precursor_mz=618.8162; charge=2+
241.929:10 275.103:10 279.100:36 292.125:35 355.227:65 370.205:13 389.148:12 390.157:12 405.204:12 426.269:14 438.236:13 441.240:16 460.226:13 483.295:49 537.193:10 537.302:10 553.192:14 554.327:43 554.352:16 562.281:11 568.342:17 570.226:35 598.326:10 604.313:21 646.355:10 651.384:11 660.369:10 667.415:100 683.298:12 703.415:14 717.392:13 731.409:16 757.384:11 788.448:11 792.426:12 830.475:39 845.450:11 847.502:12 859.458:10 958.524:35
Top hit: LAAVQALYQME (confidence 99%)
Theoretical neutral mass: 1235.6220 Da | Error: -3.4 ppm | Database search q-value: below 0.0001 | Precursor neutral mass: 1235.618 Da
Marked peaks: 279.100 y2, 570.226 y4, 683.298 y5, 355.227 b4, 483.295 b5, 554.327 b6, 667.415 b7, 830.475 b8, 958.524 b9, 389.148 y3-H2O, 553.192 y4-NH3, 537.302 b6-NH3, 370.205 int AAVQ

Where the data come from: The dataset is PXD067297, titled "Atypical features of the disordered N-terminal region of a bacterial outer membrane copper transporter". The sample material stems from Caulobacter vibrioides NA1000. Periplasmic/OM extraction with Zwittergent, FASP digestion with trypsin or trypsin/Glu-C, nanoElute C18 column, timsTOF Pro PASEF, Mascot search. Conditions of this sample: strain: NA1000; medium: PYE. Digestion: trypsin. What were the spectra measured on? timsTOF Pro.